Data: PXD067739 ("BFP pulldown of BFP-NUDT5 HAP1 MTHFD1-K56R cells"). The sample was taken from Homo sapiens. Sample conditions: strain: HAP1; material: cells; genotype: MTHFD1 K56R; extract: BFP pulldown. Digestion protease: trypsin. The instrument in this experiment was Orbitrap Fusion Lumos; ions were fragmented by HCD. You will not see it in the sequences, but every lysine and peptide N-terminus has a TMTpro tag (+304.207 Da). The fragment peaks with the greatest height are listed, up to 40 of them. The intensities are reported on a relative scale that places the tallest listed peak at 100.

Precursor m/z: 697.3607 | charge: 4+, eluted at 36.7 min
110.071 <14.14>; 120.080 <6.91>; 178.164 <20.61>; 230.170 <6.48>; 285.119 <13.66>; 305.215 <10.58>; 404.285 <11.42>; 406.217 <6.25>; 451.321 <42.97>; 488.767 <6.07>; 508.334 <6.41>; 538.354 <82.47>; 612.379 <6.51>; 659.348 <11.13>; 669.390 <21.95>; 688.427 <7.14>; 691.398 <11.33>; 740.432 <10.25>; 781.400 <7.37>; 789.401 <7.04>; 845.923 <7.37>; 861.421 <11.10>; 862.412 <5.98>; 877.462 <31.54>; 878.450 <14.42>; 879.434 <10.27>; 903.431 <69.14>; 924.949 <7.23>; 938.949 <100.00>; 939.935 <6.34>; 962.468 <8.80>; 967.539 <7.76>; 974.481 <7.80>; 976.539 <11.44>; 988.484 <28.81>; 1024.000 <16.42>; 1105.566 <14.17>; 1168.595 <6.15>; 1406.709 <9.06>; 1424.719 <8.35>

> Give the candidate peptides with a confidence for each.
VTGEADVEFATHEDAVAAMSK
Assignment confidence: secure, 99%

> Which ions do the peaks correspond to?
immonium H 110.071; immonium F 120.080; intact tag 305.215; b1 404.285; y1 451.321; y2 538.354; y3 669.390; b4 691.398; y4 740.432; b12++ 781.400; b13++ 845.923; b6 877.462; b14++ 903.431; b15++ 938.949; b7 976.539; b16++ 988.484; b17++ 1024.000; b8 1105.566; b11-H2O 1406.709; b11 1424.719

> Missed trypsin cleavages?
No.